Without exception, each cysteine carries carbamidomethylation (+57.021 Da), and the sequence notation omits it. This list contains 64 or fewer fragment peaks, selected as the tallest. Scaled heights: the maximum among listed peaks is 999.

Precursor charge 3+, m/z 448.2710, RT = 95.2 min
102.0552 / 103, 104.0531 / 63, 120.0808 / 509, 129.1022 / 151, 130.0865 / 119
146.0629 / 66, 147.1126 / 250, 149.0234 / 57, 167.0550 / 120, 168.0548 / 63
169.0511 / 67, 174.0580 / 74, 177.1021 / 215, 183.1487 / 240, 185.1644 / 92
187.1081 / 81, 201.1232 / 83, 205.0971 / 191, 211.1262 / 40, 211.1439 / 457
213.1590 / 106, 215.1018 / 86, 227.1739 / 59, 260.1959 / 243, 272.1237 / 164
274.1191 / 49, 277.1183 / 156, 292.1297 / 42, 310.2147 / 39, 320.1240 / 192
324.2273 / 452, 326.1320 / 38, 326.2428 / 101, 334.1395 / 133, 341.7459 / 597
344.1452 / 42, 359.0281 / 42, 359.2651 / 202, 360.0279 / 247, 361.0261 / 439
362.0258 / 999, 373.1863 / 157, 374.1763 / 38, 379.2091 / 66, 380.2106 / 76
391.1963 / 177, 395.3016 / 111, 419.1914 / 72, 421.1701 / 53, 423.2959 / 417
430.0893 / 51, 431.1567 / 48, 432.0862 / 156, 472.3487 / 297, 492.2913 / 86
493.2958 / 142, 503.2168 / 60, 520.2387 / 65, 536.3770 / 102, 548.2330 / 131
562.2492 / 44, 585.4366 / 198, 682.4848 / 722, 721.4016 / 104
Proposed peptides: {"VDGFEIPLIVIK": 0.99}
Chemical formula: C65H107N13O17; Theoretical neutral mass: 1341.7908 Da; Mass error: +0.3 ppm; Intensity explained: 51%; Backbone bonds with an ion: 10 of 11; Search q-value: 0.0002; Source protein: arginine--tRNA ligase (AXG93_3459s1170, A0A176W4C6)
Annotation:
- y_6, 682.48
- y_6++, 341.75
- F immonium, 120.08
- IPL internal, 324.23
- PLIV internal, 423.30
- y_4, 472.35
- y_1, 147.11
- y_2, 260.20
- y_3, 359.27
- y_5, 585.44
- DGF internal, 320.12
- a_4, 391.20
- b_3, 272.12
- y_1-H2O, 129.10
- GFE internal, 334.14
- b_5, 548.23
- y_1-NH3, 130.09
- E immonium, 102.06
- PLIVI internal, 536.38
- LIV internal, 326.24
- b_2, 215.10
- a_2, 187.11
- b_4, 419.19
- a_5, 520.24

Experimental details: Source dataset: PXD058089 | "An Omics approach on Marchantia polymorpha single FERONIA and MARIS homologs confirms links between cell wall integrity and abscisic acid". The sample is from Marchantia polymorpha. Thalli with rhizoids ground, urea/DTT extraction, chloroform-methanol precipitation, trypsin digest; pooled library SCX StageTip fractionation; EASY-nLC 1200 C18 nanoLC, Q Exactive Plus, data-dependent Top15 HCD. Experimental condition: run type: fraction series; material: thallus with rhizoids; pooled conditions: Tak-1, Tak-2, Mpfer-1, Mpmri-1; extract: strong cation exchange fractionation; fraction: SCX fraction 7. Digestion enzyme: trypsin. Mass spectrometer: Q Exactive Plus. Fragmentation method: HCD.